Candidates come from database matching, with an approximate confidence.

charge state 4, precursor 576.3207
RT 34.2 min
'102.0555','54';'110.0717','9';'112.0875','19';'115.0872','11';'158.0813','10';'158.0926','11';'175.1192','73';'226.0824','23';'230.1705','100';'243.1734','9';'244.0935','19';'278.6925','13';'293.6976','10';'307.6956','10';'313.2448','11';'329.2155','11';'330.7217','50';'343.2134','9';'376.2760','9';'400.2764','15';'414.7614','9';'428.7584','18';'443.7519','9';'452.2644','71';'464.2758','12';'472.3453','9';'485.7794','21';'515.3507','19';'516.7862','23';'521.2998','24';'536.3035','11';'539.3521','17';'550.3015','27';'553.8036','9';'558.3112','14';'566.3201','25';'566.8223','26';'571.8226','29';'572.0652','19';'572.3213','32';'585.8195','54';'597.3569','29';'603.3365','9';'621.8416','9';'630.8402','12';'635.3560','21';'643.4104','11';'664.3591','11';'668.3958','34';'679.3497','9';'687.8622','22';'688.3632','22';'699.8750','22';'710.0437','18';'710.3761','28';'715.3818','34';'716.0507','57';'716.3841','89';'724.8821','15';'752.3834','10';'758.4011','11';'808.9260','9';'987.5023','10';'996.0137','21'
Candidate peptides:
  (+229.16)-VRELEWEVENEQK(+229.16)R, probability 0.75
Neutral mass: 2301.254 Da
Assignments: whole tag = 230.1705, y1 = 175.1192, y5^2 = 452.2644, imm(E) = 102.0555, y3^2 = 330.7217, prec-NH3^4 iso1 = 572.3213, b3-NH3 = 597.3569, prec-H2O^4 = 571.8226, y7^2 iso1 = 566.8223, y7^2 = 566.3201, y6^2 = 516.7862, y2-NH3 = 515.3507, prec-NH3^4 = 572.0652, imm(R-NH3) = 112.0875, b5^2 = 428.7584, y8^2 = 630.8402, y3-NH3 = 643.4104, y1-NH3 = 158.0926, b3^2 = 307.6956, b2^2 = 243.1734, y8-H2O^2 = 621.8416, y5-NH3^2 = 443.7519

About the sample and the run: Sample: Mus musculus. Recorded for this sample: strain: C57BL/6 background; material: tibialis anterior muscle; health: mixed: healthy and Duchenne muscular dystrophy models; time: 16 weeks of age; multiplexed genotypes: wild type, mdx, mdx52 (3 mice each); fraction: IEF fraction 67. Protein cleavage by trypsin. Mass spectrometer: Q Exactive. Fragmentation method: HCD.